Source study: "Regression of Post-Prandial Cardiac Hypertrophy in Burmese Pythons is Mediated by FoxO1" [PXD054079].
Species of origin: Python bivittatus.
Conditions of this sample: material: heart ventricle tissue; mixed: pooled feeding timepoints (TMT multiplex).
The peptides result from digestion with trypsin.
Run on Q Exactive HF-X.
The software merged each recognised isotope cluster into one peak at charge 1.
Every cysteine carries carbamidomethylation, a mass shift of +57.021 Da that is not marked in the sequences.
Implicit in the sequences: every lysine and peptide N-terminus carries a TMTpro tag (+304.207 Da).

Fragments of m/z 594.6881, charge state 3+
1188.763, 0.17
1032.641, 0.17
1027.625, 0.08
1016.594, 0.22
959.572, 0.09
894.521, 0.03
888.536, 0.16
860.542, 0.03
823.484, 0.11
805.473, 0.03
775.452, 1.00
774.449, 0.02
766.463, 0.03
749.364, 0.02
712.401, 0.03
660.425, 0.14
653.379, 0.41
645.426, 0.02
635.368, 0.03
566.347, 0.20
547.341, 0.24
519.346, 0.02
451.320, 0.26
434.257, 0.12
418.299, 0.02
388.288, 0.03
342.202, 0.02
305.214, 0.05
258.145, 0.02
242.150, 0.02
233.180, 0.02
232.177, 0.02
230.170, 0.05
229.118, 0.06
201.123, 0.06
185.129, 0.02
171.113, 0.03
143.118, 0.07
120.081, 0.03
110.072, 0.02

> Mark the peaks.
451.320 is y1; 566.347 is y2; 653.379 is y3; 766.463 is y4; 823.484 is y5; 894.521 is y6; 434.257 is b1; 547.341 is b2; 660.425 is b3; 775.452 is b4; 888.536 is b5; 959.572 is b6; 1016.594 is b7; 635.368 is y3-H2O; 805.473 is y5-H2O; 519.346 is a2; 860.542 is a5; 143.118 is int GL-CO; 171.113 is int GL; 185.129 is int IA; 201.123 is int LS; 229.118 is int ID; 242.150 is int IAG; 258.145 is int GLS; 342.202 is int IID; 305.214 is cleaved tag

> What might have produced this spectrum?
EIIDIAGLSDK
Certainty: very high

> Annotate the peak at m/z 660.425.
At m/z 660.425: b3, corresponding to the first 3 residues (EII), charge 1+.

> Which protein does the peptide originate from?
Catechol O-methyltransferase (COMT, A0A9F5IK05), residues 151 to 161.

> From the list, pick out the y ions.
y1, y2, y3, y4, y5 and y6.